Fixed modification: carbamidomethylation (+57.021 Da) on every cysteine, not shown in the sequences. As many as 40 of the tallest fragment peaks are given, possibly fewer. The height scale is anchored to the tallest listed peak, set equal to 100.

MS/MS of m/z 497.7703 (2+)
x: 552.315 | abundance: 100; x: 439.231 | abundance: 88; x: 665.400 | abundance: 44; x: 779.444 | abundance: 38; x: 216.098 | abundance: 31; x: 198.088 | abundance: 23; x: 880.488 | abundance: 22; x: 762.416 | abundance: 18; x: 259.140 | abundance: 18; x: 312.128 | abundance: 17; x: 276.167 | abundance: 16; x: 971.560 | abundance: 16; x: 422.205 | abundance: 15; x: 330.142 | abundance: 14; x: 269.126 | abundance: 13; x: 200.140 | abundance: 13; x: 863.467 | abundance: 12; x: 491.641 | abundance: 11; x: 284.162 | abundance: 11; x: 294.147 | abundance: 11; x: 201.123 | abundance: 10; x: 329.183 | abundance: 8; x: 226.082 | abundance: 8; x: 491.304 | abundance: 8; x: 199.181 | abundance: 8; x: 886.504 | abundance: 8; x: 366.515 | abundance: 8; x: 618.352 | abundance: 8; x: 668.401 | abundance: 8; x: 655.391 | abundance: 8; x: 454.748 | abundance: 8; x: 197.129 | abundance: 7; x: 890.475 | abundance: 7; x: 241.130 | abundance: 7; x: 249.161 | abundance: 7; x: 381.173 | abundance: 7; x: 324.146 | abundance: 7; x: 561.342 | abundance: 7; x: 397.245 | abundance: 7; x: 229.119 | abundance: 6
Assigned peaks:
y_2 +TR 276.167
y_3 +Y 439.231
y_4 +L 552.315
y_5 +L 665.400
y_6 +N 779.444
y_7 +T 880.488
b_2 +[+43.0058]-AT 216.098
b_3 +N 330.142
y_2-NH3 259.140
y_3-NH3 422.205
y_6-NH3 762.416
y_7-NH3 863.467
b_2-H2O 198.088
b_3-H2O 312.128
int TNL 329.183
Ranked matches:
  [+43.0058]-ATNLLYTR: 90%
Modified residues: carbamylation on the N-terminus
Mass error: +1.7 ppm
Share of listed intensity explained: 68%
Bonds covered: 6 of 7
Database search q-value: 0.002
Neutral mass: 993.526 Da
Order not shown by the fragments: T7-R8

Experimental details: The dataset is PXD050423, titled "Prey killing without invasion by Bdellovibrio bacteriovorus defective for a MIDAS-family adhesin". Experimental condition: organism: Escherichia coli prey with Bdellovibrio bacteriovorus predator; strain: B. bacteriovorus HD100 Δbd0875 on E. coli S17-1; material: empty bdelloplasts enriched by Percoll gradient; genotype: predator deletion of bd0875 (MIDAS adhesin). Digestion was done with trypsin. Fragmentation was carried out by HCD, with Q Exactive as the instrument.